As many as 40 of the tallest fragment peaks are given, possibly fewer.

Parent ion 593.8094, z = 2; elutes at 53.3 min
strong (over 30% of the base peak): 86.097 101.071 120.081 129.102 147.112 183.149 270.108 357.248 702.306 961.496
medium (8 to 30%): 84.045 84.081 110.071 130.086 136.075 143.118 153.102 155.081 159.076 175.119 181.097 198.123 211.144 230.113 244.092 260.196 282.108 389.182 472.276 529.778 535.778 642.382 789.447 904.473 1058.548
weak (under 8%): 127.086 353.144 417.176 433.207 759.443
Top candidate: (cam)-APGDFGLDPLK (very likely)
PTMs: carbamidomethylation on the N-terminus
Elemental formula: C54H83N13O17
Mass error: +1.1 ppm
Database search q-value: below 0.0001
Protein: Chlorophyll a-b binding protein, chloroplastic (PTTT1_LOCUS20310, A0A8J9X215)
Residues the ladder does not order: G6-L7
Peak identities:
147.112	y1 +K
260.196	y2 +L
357.248	y3 +P
472.276	y4 +D
642.382	y6 +GL
789.447	y7 +F
904.473	y8 +D
961.496	y9 +G
1058.548	y10 +P
529.778	y10^2
129.102	y1-H2O
130.086	y1-NH3
101.071	a1
198.123	a2
127.086	int. PG-CO
155.081	int. PG
183.149	int. PL-CO
211.144	int. PL
270.108	int. PGD
417.176	int. PGDF
433.207	int. DFGL
84.081	imm K-NH3
86.097	imm L/I
120.081	imm F

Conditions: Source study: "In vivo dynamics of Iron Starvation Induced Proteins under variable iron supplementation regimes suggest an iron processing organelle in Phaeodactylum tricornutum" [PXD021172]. Material from Phaeodactylum tricornutum was analysed. Conditions of this sample: material: cells. The peptides come from proteins digested with trypsin. Note that the instrument was Q Exactive Plus.